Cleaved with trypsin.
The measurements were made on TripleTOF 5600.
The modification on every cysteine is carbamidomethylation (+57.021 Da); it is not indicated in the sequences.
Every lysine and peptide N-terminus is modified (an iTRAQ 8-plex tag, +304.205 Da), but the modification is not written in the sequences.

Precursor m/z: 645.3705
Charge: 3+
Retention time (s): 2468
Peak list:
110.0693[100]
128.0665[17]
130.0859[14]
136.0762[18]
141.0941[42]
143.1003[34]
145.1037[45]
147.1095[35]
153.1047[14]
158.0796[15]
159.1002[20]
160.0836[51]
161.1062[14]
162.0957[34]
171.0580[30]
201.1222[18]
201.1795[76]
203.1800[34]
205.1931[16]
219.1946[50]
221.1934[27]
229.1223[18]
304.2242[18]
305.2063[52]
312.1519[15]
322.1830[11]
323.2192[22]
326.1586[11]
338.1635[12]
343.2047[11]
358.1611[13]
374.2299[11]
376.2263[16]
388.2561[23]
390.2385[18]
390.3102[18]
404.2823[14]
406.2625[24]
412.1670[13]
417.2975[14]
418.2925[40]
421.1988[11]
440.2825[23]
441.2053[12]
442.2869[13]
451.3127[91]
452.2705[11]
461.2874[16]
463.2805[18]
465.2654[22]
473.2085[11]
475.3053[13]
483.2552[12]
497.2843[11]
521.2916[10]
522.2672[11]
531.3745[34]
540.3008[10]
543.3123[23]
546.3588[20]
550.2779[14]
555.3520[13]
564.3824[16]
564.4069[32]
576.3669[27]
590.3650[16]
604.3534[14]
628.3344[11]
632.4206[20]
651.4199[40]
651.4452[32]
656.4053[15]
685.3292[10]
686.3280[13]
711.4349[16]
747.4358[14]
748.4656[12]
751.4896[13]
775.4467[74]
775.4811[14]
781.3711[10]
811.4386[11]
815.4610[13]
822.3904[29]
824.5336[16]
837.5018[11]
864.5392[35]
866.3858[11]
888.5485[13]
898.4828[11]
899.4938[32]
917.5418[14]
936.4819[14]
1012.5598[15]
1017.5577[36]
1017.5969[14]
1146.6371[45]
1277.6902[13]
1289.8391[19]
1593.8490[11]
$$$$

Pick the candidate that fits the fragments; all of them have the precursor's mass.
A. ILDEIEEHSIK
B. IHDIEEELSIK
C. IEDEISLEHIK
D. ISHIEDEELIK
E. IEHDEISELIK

Option A, ILDEIEEHSIK.

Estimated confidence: 0.99
Fragment annotation:
m/z 110.0693: imm H
m/z 358.1611: internal LDE
m/z 418.2925: b1
m/z 451.3127: y1
m/z 531.3745: b2
m/z 564.4069: y2
m/z 651.4452: y3
m/z 775.4467: b4
m/z 888.5485: b5
m/z 917.5418: y5
m/z 1017.5577: b6
m/z 1146.6371: b7